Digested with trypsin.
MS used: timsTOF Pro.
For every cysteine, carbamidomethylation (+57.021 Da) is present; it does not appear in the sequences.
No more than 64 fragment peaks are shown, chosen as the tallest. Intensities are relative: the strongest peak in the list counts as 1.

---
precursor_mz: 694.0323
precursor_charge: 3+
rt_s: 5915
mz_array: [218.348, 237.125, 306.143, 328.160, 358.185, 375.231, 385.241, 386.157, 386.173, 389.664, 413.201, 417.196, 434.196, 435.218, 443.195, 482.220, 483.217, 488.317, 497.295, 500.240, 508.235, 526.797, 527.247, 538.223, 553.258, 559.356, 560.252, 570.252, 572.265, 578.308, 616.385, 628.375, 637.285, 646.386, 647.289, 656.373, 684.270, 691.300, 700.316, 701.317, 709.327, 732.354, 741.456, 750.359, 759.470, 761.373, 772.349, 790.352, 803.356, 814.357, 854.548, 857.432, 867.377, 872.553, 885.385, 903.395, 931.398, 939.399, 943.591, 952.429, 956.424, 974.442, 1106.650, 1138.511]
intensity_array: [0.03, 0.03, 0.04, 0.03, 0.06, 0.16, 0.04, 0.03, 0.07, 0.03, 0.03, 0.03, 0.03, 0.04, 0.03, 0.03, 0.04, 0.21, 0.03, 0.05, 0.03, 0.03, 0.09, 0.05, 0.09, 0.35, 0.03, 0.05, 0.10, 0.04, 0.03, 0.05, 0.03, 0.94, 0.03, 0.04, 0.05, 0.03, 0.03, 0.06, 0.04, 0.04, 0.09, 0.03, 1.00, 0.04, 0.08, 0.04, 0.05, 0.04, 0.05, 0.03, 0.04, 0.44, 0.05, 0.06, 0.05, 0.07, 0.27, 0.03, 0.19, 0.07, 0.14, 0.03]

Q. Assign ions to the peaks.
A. int. AYA at 306.14 | y3+ at 375.23 | int. ALLS at 385.24 | int. SVET at 417.20 | y4+ at 488.32 | y5+ at 559.36 | b6+ at 572.27 | y6-H2O+ at 628.38 | y6+ at 646.39 | b7-NH3+ at 684.27 | b7+ at 701.32 | y7-H2O+ at 741.46 | y7+ at 759.47 | y8-H2O+ at 854.55 | y8+ at 872.55 | b9-H2O+ at 885.39 | b9+ at 903.40 | y9+ at 943.59 | b10-H2O+ at 956.42 | b10+ at 974.44 | y10+ at 1106.65

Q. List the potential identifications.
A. ANAESVETTAYALLSALSLR
Match confidence: 99%

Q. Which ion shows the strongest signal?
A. The peak at m/z 759.470 is the ion y7+, which here means the last 7 residues (LSALSLR), charge 1+.

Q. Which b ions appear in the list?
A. b6, b7, b9 and b10.

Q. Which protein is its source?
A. Complement component 4 (A0A8C1ZHZ7, Cyprinus carpio), residues 1223 to 1242 (not unique: other genes encoding it, 7).